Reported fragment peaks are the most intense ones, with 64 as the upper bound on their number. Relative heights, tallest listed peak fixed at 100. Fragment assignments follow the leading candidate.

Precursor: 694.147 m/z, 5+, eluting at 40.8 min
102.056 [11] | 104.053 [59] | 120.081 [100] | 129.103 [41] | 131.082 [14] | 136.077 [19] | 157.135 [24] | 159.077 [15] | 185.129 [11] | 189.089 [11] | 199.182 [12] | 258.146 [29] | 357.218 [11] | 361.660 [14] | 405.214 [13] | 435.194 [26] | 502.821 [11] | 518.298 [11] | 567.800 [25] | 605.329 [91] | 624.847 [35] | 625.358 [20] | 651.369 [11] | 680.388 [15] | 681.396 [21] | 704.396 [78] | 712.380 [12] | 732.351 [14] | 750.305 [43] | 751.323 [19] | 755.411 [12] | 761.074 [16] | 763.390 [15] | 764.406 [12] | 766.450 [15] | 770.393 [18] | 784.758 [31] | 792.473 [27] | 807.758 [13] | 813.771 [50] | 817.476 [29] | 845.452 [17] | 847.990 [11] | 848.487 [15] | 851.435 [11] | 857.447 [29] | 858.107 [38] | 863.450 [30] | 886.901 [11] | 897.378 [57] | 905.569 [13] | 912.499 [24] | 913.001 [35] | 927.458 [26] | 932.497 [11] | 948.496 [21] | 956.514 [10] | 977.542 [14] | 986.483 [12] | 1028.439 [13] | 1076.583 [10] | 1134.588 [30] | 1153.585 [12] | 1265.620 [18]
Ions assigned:
- imm. E, 102.06
- imm. M, 104.05
- imm. F, 120.08
- y1-18, 129.10
- imm. Y, 136.08
- a2, 189.09
- y8^2, 502.82
- y10^2, 624.85
- y16^3, 651.37
- y11^2, 681.40
- b6, 750.31
- y19^3, 761.07
- y13^2, 766.45
- y20^3, 784.76
- y6, 792.47
- y21^3, 813.77
- y14^2, 847.99
- y14^2 13C, 848.49
- y22^3, 857.45
- b7, 897.38
- y7, 905.57
- y15^2, 912.50
- y15^2 13C, 913.00
- y18^2, 1076.58
Best match: DTDRDFFMSAEEAKEYGIIDEVLTYRKPK 0.99
Chemical formula: C154H236N38O51S | Intensity explained: 46% | Measured neutral mass: 3465.699 Da

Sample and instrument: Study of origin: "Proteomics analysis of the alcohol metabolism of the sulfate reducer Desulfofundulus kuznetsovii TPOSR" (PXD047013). Sample source (organism): Desulfofundulus sp. TPOSR. Experimental condition: strain: TPOSR (DSM 110707); genome: GCF_011393055.1; material: cells; treatment: lactate (20 mM) as electron donor; time: mid-exponential phase. Protein digestion was performed with trypsin. Fragment spectra were generated by HCD and measured on Orbitrap Exploris 480.